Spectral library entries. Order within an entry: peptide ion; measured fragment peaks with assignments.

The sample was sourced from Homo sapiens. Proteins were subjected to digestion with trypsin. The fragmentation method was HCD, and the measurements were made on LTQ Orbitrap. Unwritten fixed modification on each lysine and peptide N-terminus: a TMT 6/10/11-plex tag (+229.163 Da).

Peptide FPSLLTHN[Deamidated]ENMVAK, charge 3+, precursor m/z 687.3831
mz = 110.0713 ab = 100 assignment = H immonium
mz = 112.0869 ab = 2
mz = 120.0808 ab = 9 assignment = F immonium
mz = 136.0758 ab = 7
mz = 157.1334 ab = 2
mz = 158.0927 ab = 2
mz = 159.0919 ab = 2
mz = 167.0819 ab = 2 assignment = int PS-H2O
mz = 167.0930 ab = 3
mz = 173.1496 ab = 4
mz = 175.1192 ab = 8
mz = 175.1563 ab = 5
mz = 181.1089 ab = 3
mz = 185.0922 ab = 3 assignment = int PS
mz = 186.1529 ab = 3
mz = 188.1598 ab = 6
mz = 193.1089 ab = 2
mz = 195.0882 ab = 2
mz = 201.1238 ab = 2 assignment = int SL
mz = 211.1196 ab = 3 assignment = int TH-CO
mz = 229.1682 ab = 2
mz = 230.1705 ab = 73 assignment = whole tag
mz = 239.1143 ab = 8 assignment = int TH
mz = 244.0936 ab = 2 assignment = int EN
mz = 248.1812 ab = 18
mz = 253.0934 ab = 15 assignment = int HN[Deamidated]
mz = 280.1667 ab = 2 assignment = int PSL-H2O
mz = 298.1762 ab = 5 assignment = int PSL
mz = 313.2448 ab = 2
mz = 317.2040 ab = 2
mz = 330.2719 ab = 2
mz = 331.2184 ab = 5
mz = 343.2551 ab = 4
mz = 349.2439 ab = 11 assignment = a1
mz = 354.1412 ab = 8 assignment = int THN[Deamidated]
mz = 359.1198 ab = 4 assignment = int N[Deamidated]EN
mz = 359.2131 ab = 4
mz = 364.1252 ab = 3 assignment = int HN[Deamidated]E-H2O
mz = 375.2765 ab = 2
mz = 376.2761 ab = 35 assignment = y1
mz = 377.2407 ab = 28 assignment = b1
mz = 382.1374 ab = 2 assignment = int HN[Deamidated]E
mz = 386.2630 ab = 2
mz = 444.7783 ab = 2
mz = 446.2441 ab = 5
mz = 447.3133 ab = 40 assignment = y2
mz = 457.2999 ab = 2
mz = 473.3284 ab = 3
mz = 474.2954 ab = 2 assignment = b2
mz = 489.3603 ab = 4
mz = 490.1627 ab = 2 assignment = int N[Deamidated]ENM
mz = 490.2973 ab = 3
mz = 496.1770 ab = 3 assignment = int HN[Deamidated]EN
mz = 504.3001 ab = 2 assignment = b7-H2O^2+
mz = 513.3083 ab = 2 assignment = b7^2+
mz = 531.3366 ab = 3
mz = 533.3305 ab = 2 assignment = a3
mz = 534.8262 ab = 2
mz = 543.3133 ab = 4 assignment = b3-H2O
mz = 546.3821 ab = 23 assignment = y3
mz = 556.3665 ab = 3
mz = 559.3317 ab = 5
mz = 561.3235 ab = 16 assignment = b3
mz = 561.8160 ab = 2 assignment = b8-H2O^2+
mz = 570.8172 ab = 17 assignment = b8^2+
mz = 588.3463 ab = 2
mz = 597.2301 ab = 2
mz = 635.3391 ab = 9 assignment = b9^2+
mz = 644.4024 ab = 2
mz = 646.4131 ab = 14 assignment = a4
mz = 656.3985 ab = 3 assignment = b4-H2O
mz = 659.4053 ab = 2
mz = 669.8486 ab = 3
mz = 672.4124 ab = 4
mz = 674.4083 ab = 36 assignment = b4
mz = 677.4235 ab = 12 assignment = y4
mz = 678.3655 ab = 3
mz = 683.3582 ab = 2 assignment = b10-H2O^2+
mz = 692.3584 ab = 11 assignment = b10^2+
mz = 702.4724 ab = 5
mz = 759.4970 ab = 5 assignment = a5
mz = 786.4692 ab = 2
mz = 787.4927 ab = 31 assignment = b5
mz = 791.4666 ab = 8 assignment = y5
mz = 815.5555 ab = 3
mz = 844.5130 ab = 6
mz = 845.5343 ab = 2
mz = 860.5482 ab = 4 assignment = a6
mz = 870.5302 ab = 10 assignment = b6-H2O
mz = 885.5344 ab = 3
mz = 888.5403 ab = 21 assignment = b6
mz = 902.5066 ab = 2 assignment = y6-H2O
mz = 903.4844 ab = 3 assignment = y6-NH3
mz = 920.5074 ab = 6 assignment = y6
mz = 1015.6793 ab = 2
mz = 1035.5354 ab = 9 assignment = y7
mz = 1172.6094 ab = 2
mz = 1215.7670 ab = 2
mz = 1216.7583 ab = 4
mz = 1217.7592 ab = 5
Match confidence: secure, 99%